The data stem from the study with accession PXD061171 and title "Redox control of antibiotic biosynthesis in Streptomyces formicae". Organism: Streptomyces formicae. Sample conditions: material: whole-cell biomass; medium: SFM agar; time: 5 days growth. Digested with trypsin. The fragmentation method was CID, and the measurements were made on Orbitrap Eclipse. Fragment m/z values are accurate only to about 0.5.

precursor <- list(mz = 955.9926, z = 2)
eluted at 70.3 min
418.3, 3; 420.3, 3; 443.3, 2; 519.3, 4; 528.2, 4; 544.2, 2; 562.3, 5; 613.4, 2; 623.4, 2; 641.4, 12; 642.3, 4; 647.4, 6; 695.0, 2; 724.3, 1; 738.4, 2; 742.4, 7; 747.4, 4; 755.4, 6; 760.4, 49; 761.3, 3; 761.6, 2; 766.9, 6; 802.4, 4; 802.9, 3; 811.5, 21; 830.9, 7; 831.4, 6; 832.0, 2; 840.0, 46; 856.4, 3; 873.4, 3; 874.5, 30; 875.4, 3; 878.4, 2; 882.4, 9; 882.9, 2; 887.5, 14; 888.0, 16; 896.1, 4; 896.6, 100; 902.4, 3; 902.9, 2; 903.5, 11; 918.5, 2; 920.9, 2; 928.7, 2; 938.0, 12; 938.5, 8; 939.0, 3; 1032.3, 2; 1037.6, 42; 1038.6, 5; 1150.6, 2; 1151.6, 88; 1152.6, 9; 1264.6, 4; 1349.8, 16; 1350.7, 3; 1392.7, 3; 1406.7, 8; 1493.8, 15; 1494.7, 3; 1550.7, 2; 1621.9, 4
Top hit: (tmtpro)-DVQLNYNPTGSGAGIT
Confidence in the match: 0.99
Elemental formula: C76[13C]7H132N20[15N]2O29 | Monoisotopic mass: 1909.9706 Da | Backbone bonds with an ion: 10 of 15 | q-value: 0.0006 | Protein match: Phosphate-binding protein (KY5_3809, A0A291QBG6) | Residues: 82-97 | Taxon: Streptomyces formicae | Specificity: one end was not made by the enzyme | Order taken from the database: L4-Y6, P8-T9, G14-T16
Identified fragments:
418.3, 3 y5; 420.3, 3 b1; 443.3, 2 ?; 519.3, 4 b2; 528.2, 4 ?; 544.2, 2 y7-H2O; 562.3, 5 y7; 613.4, 2 ?; 623.4, 2 ?; 641.4, 12 ?; 642.3, 4 ?; 647.4, 6 b3; 695.0, 2 ?; 724.3, 1 ?; 738.4, 2 ?; 742.4, 7 ?; 747.4, 4 ?; 755.4, 6 ?; 760.4, 49 y9; 761.3, 3 y9 13C; 761.6, 2 ?; 766.9, 6 ?; 802.4, 4 ?; 802.9, 3 ?; 811.5, 21 ?; 830.9, 7 ?; 831.4, 6 ?; 832.0, 2 ?; 840.0, 46 ?; 856.4, 3 ?; 873.4, 3 ?; 874.5, 30 y10 or b5; 875.4, 3 ?; 878.4, 2 ?; 882.4, 9 ?; 882.9, 2 ?; 887.5, 14 ?; 888.0, 16 ?; 896.1, 4 ?; 896.6, 100 ?; 902.4, 3 ?; 902.9, 2 ?; 903.5, 11 ?; 918.5, 2 ?; 920.9, 2 ?; 928.7, 2 ?; 938.0, 12 ?; 938.5, 8 ?; 939.0, 3 ?; 1032.3, 2 ?; 1037.6, 42 b6; 1038.6, 5 b6 13C; 1150.6, 2 ?; 1151.6, 88 b7 or y12; 1152.6, 9 ?; 1264.6, 4 y13; 1349.8, 16 b9; 1350.7, 3 b9 13C; 1392.7, 3 y14; 1406.7, 8 b10; 1493.8, 15 b11; 1494.7, 3 b11 13C; 1550.7, 2 b12; 1621.9, 4 b13